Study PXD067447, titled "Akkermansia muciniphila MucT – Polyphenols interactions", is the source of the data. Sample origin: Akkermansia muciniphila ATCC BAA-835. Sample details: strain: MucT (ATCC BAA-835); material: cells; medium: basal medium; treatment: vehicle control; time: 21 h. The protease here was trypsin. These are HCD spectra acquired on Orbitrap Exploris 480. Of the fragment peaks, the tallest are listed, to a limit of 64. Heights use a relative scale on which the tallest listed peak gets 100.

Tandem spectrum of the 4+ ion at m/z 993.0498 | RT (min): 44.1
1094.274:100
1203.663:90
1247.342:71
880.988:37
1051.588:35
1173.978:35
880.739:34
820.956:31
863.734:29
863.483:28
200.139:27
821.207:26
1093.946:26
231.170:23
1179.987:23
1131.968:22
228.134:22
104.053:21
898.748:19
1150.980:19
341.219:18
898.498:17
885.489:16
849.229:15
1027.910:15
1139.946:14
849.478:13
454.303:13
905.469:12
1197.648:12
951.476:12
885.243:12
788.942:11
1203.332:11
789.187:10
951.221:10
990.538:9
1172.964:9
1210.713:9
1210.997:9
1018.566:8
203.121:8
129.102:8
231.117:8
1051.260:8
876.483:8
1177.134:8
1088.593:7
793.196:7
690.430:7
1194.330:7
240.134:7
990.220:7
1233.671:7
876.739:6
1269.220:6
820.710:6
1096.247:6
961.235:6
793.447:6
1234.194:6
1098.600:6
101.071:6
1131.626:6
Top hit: NIILVHGEEKATQALAGALRERQANPVSIAQLGSAMVL (90%)
Molecular formula: C172H294N52O53S | Calculated mass: 3968.1630 Da | Error: +1.8 ppm | Matched intensity: 19% | Backbone bonds with an ion: 10 of 37 | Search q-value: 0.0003 | Protein: Beta-lactamase domain protein (Amuc_0238, B2UMD2) | Precursor neutral mass: 3968.170 Da | Order not shown by the fragments: N1-I2, V5-H6, G7-E8, E9-A30, G33-A35, V37-L38
What each peak is: a2 (200.139), b31^3+ (1093.946), y2 (231.170), b32^3+ isotope (1131.968), b2 (228.134), imm(M) (104.053), b3 (341.219), b4 (454.303), b35^3+ (1203.332), b30^3+ (1051.260), b8 (876.483), b6 (690.430), imm(Q) (101.071), b32^3+ (1131.626)